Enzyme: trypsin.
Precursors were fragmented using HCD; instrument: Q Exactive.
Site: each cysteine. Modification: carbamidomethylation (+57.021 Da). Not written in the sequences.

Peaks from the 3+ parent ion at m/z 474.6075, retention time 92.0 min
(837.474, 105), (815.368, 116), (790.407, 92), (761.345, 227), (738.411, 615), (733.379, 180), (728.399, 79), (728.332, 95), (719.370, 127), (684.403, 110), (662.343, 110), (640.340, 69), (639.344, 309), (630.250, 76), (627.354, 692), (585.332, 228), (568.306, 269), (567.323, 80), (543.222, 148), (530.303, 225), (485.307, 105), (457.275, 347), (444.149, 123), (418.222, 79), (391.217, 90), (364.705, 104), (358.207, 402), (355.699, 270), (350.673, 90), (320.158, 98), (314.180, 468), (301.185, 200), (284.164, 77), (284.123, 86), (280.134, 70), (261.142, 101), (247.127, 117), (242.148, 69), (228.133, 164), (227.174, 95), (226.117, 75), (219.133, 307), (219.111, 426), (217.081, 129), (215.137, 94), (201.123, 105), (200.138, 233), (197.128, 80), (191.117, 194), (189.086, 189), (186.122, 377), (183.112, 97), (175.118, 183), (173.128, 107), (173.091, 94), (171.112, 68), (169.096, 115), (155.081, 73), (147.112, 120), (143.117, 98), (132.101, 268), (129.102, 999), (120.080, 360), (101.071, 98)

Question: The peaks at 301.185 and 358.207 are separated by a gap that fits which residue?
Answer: The spacing comes out at 57.022. That corresponds to glycine (G), residue mass 57.021.

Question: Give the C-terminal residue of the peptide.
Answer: K (lysine).

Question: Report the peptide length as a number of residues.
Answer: 14 residues in total.

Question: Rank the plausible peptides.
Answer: KPQVGEVVQVGPGK
Certainty: firm

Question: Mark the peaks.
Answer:
129.102	y1-H2O
738.411	b7
358.207	y4
186.122	y2-H2O
457.275	y5
639.344	b6
568.306	y6-NH3
585.332	y6
301.185	y3
147.112	y1
169.096	b3-NH3++
684.403	y7
837.474	b8
101.071	imm. Q